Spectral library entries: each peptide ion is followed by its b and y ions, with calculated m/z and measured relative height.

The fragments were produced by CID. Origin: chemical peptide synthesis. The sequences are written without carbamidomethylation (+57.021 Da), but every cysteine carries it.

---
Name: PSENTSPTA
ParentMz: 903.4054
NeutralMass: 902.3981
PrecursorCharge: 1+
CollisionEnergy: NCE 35
MZ: [288.155, 314.135, 375.187, 428.178, 476.235, 529.225, 590.278, 616.257, 713.310, 719.321, 814.358]
y: [12, 3, 8, 26, 4, 16, 1, 100, 14, 16, 15]
label: ["y3", "b3", "y4", "b4", "y5", "b5", "y6", "b6", "b7", "y7", "b8"]

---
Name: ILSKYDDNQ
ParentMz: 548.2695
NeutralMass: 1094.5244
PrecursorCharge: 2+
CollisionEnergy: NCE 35
MZ: [227.175, 261.119, 314.207, 360.700, 376.146, 418.213, 435.185, 442.302, 475.235, 491.173, 491.727, 605.366, 654.237, 720.393, 782.332, 835.420, 869.364, 949.463, 982.448]
y: [33, 6, 5, 2, 5, 3, 3, 5, 41, 8, 8, 5, 8, 9, 5, 14, 100, 45, 2]
label: ["b2", "y2", "b3", "b6^2+", "y3", "b7^2+", "y7^2+", "b4", "b8^2+", "y4", "y8^2+", "b5", "y5", "b6", "y6", "b7", "y7", "b8", "y8"]

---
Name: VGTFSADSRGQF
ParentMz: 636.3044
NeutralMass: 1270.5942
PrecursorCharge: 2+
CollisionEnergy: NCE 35
MZ: [258.145, 294.145, 351.166, 405.213, 434.201, 461.225, 489.736, 492.245, 507.267, 553.765, 558.259, 563.282, 586.770, 594.299, 678.309, 709.326, 765.341, 780.363, 867.396, 921.442, 978.464, 1014.464, 1106.522, 1115.512, 1172.533]
y: [8, 4, 6, 7, 1, 2, 7, 6, 20, 80, 20, 10, 6, 43, 17, 61, 4, 64, 100, 23, 12, 22, 7, 3, 4]
label: ["b3", "y2", "y3", "b4", "y8^2+", "b9^2+", "b10^2+", "b5", "y4", "b11^2+", "y10^2+", "b6", "y11^2+", "y5", "b7", "y6", "b8", "y7", "y8", "b9", "b10", "y9", "b11", "y10", "y11"]

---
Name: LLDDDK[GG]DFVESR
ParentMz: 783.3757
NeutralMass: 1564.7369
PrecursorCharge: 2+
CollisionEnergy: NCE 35
MZ: [227.175, 262.151, 342.202, 376.682, 391.194, 407.701, 457.229, 465.214, 490.262, 497.751, 538.748, 555.265, 572.256, 588.283, 612.778, 637.330, 652.804, 670.292, 696.320, 726.834, 752.357, 814.394, 929.421, 994.495, 1076.490, 1109.522, 1175.558, 1224.549, 1304.600, 1339.576, 1391.633]
y: [2, 19, 5, 2, 39, 2, 9, 1, 30, 6, 1, 12, 15, 7, 16, 41, 12, 100, 7, 80, 54, 18, 17, 30, 13, 25, 32, 16, 20, 25, 3]
label: ["b2", "y2", "b3", "y6^2+", "y3", "b6^2+", "b4", "b7^2+", "y4", "y7^2+", "b8^2+", "y8^2+", "b5", "b9^2+", "y9^2+", "y5", "b10^2+", "y10^2+", "b11^2+", "y11^2+", "y6", "b6", "b7", "y7", "b8", "y8", "b9", "y9", "b10", "y10", "b11"]

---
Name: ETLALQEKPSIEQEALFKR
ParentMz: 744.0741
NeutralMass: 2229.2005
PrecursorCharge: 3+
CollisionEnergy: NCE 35
MZ: [303.214, 317.705, 344.182, 382.227, 415.219, 446.256, 450.282, 510.777, 528.303, 563.366, 567.319, 610.835, 634.404, 656.361, 659.362, 723.409, 763.446, 785.404, 787.930, 798.909, 834.428, 851.960, 890.970, 891.505, 908.502, 913.499, 944.020, 964.504, 1000.562, 1010.552, 1020.547, 1028.552, 1051.086, 1097.584, 1210.668, 1220.663, 1317.716, 1339.710]
y: [2, 3, 5, 1, 6, 6, 12, 17, 6, 13, 2, 2, 20, 5, 44, 30, 16, 5, 49, 4, 9, 73, 2, 17, 100, 4, 64, 2, 25, 1, 9, 2, 3, 2, 2, 2, 9, 2]
label: ["y2", "y5^2+", "b3", "y6^2+", "b4", "y7^2+", "y3", "y8^2+", "b5", "y4", "y9^2+", "y10^2+", "y5", "b6", "y11^2+", "y12^2+", "y6", "b7", "y13^2+", "b14^2+", "b15^2+", "y14^2+", "b16^2+", "y7", "y15^2+", "b8", "y16^2+", "b17^2+", "y17^2+", "b9", "y8", "b18^2+", "y18^2+", "b10", "b11", "y10", "y11", "b12"]

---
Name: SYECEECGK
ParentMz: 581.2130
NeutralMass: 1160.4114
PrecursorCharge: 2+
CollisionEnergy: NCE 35
MZ: [204.134, 251.103, 364.165, 380.145, 456.165, 493.208, 537.697, 540.176, 622.250, 669.218, 782.281, 798.261, 911.323, 958.292, 1015.313]
y: [5, 30, 15, 13, 32, 18, 10, 7, 20, 6, 63, 7, 100, 8, 3]
label: ["y2", "b2", "y3", "b3", "y7^2+", "y4", "y8^2+", "b4", "y5", "b5", "y6", "b6", "y7", "b7", "b8"]

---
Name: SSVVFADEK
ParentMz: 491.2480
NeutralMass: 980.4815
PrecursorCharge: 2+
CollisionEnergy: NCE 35
MZ: [147.113, 175.071, 274.140, 276.155, 354.682, 373.208, 391.182, 404.216, 447.732, 462.219, 520.277, 591.314, 609.288, 706.341, 708.356, 807.425, 835.383]
y: [3, 12, 25, 9, 4, 44, 13, 23, 2, 25, 10, 9, 99, 8, 100, 49, 2]
label: ["y1", "b2", "b3", "y2", "y6^2+", "b4", "y3", "y7^2+", "y8^2+", "y4", "b5", "b6", "y5", "b7", "y6", "y7", "b8"]

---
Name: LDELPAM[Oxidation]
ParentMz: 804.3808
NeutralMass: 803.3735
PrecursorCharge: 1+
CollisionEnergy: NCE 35
MZ: [237.090, 334.143, 358.161, 447.227, 471.245, 568.298, 576.270, 639.335]
y: [2, 100, 2, 5, 3, 3, 2, 11]
label: ["y2", "y3", "b3", "y4", "b4", "b5", "y5", "b6"]

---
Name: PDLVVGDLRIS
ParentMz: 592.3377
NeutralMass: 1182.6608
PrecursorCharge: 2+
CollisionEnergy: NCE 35
MZ: [213.087, 219.134, 326.171, 375.235, 380.222, 425.239, 483.274, 486.298, 488.319, 524.308, 539.816, 543.811, 581.329, 603.346, 660.367, 696.356, 759.436, 809.440, 858.504, 965.541, 971.588, 1086.615]
y: [12, 3, 32, 7, 1, 37, 38, 2, 38, 50, 36, 7, 4, 10, 93, 17, 100, 3, 23, 8, 13, 2]
label: ["b2", "y2", "b3", "y3", "y7^2+", "b4", "b9^2+", "y9^2+", "y4", "b5", "b10^2+", "y10^2+", "b6", "y5", "y6", "b7", "y7", "b8", "y8", "b9", "y9", "y10"]

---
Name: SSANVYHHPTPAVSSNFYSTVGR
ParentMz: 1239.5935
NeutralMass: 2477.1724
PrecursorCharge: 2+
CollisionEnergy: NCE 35
MZ: [622.283, 743.370, 759.342, 791.897, 829.420, 860.426, 896.401, 928.956, 980.453, 1010.487, 1030.495, 1094.501, 1117.527, 1216.596, 1262.591, 1287.633, 1361.660, 1384.686, 1485.733, 1582.786, 1719.845, 1856.904, 1959.898]
y: [1, 3, 16, 1, 2, 6, 35, 6, 8, 5, 2, 5, 10, 3, 2, 1, 5, 16, 3, 100, 28, 4, 2]
label: ["b6", "y14^2+", "b7", "y15^2+", "y7", "y16^2+", "b8", "y17^2+", "b18^2+", "y18^2+", "y9", "b10", "y10", "y11", "b12", "y12", "b13", "y13", "y14", "y15", "y16", "y17", "b18"]

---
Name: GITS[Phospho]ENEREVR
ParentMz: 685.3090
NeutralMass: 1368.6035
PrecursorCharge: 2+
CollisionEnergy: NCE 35
MZ: [272.160, 274.187, 344.690, 401.712, 403.230, 439.159, 466.233, 484.198, 548.719, 549.732, 559.331, 598.253, 600.256, 656.798, 802.417, 811.287, 931.459, 967.388, 1096.431, 1098.458, 1195.499]
y: [3, 53, 1, 8, 6, 1, 29, 2, 1, 4, 13, 3, 8, 100, 5, 2, 3, 5, 21, 3, 7]
label: ["b3", "y2", "y5^2+", "y6^2+", "y3", "b4", "y7^2+", "b8^2+", "b9^2+", "y8^2+", "y4", "b10^2+", "y9^2+", "y10^2+", "y6", "b7", "y7", "b8", "b9", "y8", "b10"]

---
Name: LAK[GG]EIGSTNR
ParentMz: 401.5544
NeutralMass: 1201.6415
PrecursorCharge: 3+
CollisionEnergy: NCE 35
MZ: [175.119, 185.128, 239.124, 267.635, 278.658, 289.162, 324.177, 335.200, 363.711, 388.698, 390.210, 427.266, 457.751, 477.242, 509.767, 534.263, 545.286, 556.309, 669.393, 726.414]
y: [2, 9, 4, 4, 5, 4, 50, 19, 15, 4, 100, 2, 2, 13, 22, 23, 14, 13, 10, 3]
label: ["y1", "b2", "y4^2+", "y5^2+", "b4^2+", "y2", "y6^2+", "b5^2+", "b6^2+", "y7^2+", "y3", "b3", "b8^2+", "y4", "y8^2+", "y5", "y9^2+", "b4", "b5", "b6"]

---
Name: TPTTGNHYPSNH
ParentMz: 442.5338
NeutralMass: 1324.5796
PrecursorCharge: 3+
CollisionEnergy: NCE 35
MZ: [156.077, 199.108, 227.606, 270.120, 300.155, 309.138, 355.167, 357.152, 377.667, 401.203, 434.688, 436.698, 454.204, 463.199, 485.225, 513.723, 564.247, 572.267, 585.762, 612.773, 617.268, 709.326]
y: [5, 14, 5, 2, 2, 13, 20, 5, 3, 11, 10, 100, 64, 10, 4, 20, 69, 4, 6, 13, 7, 16]
label: ["y1", "b2", "y4^2+", "y2", "b3", "y5^2+", "b7^2+", "y3", "y6^2+", "b4", "y7^2+", "b8^2+", "y4", "y8^2+", "b9^2+", "y9^2+", "y10^2+", "b6", "b11^2+", "y11^2+", "y5", "b7"]